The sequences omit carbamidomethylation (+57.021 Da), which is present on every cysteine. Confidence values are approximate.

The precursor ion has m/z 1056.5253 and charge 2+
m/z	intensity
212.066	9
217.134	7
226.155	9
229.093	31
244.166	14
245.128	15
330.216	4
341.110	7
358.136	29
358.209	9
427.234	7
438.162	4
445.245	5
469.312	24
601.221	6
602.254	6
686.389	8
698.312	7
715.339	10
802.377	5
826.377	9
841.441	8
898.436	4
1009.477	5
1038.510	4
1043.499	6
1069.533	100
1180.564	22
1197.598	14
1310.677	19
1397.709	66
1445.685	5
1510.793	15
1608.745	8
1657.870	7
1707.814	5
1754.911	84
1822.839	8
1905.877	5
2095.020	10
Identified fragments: [(212.066, "b(2)-NH3"), (217.134, "internal PF-CO"), (226.155, "y(2)-H2O"), (229.093, "b(2)"), (244.166, "y(2)"), (245.128, "internal PF"), (341.110, "b(3)-NH3"), (358.136, "b(3)"), (358.209, "internal PFI"), (438.162, "b(4)-NH3"), (445.245, "internal PFIS"), (469.312, "y(4)"), (602.254, "b(5)"), (686.389, "internal PFISLQ"), (698.312, "b(6)-NH3"), (715.339, "b(6)"), (802.377, "b(7)"), (841.441, "y(8)"), (898.436, "b(8)-NH3"), (1069.533, "y(10)"), (1180.564, "y(11)-NH3"), (1197.598, "y(11)"), (1310.677, "y(12)"), (1397.709, "y(13)"), (1510.793, "y(14)"), (1657.870, "y(15)"), (1754.911, "y(16)")]
Proposed sequence: NNEPFISLQPMGGEEPKPK (prob. 99%)
Elemental formula: C93H146N24O30S
Calculated monoisotopic mass: 2111.0357 Da
Mass error: +0.1 ppm
Cleavages seen: 11 of 18
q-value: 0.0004
Species: Nematostella vectensis
Measured neutral mass: 2111.036 Da
Order taken from the database: P10-M11, G12-E15, P16-K17, P18-K19

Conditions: Material from Nematostella vectensis was analysed. The enzyme used for digestion was trypsin. Acquisition instrument: Q Exactive. Fragment m/z values are singly charged equivalents where a charge could be assigned, and as recorded otherwise.